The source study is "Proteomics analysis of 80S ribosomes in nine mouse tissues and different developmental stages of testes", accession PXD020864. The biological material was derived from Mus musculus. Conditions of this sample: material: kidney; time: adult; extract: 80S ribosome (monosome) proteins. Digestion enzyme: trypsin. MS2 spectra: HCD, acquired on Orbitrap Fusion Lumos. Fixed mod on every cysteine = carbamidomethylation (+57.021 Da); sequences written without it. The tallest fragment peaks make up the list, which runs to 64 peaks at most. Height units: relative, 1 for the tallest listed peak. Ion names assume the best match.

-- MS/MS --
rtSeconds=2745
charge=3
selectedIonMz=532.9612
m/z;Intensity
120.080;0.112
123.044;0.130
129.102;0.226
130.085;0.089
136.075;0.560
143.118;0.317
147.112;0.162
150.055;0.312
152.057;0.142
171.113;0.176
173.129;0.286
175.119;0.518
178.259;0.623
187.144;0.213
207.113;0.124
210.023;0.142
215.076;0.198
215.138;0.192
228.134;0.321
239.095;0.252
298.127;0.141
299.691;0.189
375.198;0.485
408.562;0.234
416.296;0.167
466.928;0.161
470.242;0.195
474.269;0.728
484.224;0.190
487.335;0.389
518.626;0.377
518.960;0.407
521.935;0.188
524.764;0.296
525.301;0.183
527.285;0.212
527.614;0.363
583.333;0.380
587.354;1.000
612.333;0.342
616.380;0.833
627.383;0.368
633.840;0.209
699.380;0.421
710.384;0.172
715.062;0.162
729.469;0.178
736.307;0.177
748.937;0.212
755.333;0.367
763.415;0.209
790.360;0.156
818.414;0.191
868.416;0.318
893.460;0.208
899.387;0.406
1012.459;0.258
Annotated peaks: 175.119: y1 +R | 416.296: y3 +IK | 487.335: y4 +A | 616.380: y5 +E | 729.469: y6 +L | 627.383: y11^2 | 748.937: y14^2 +GGE | 215.076: b3 +[Carbamyl]-GGG | 755.333: b8 | 868.416: b9 +L | 299.691: y5-H2O^2 | 527.285: precursor-NH3^3 | 525.301: int PKGEL
Best hit: [Carbamyl]-GGGEPKGELLEAIKR (70%)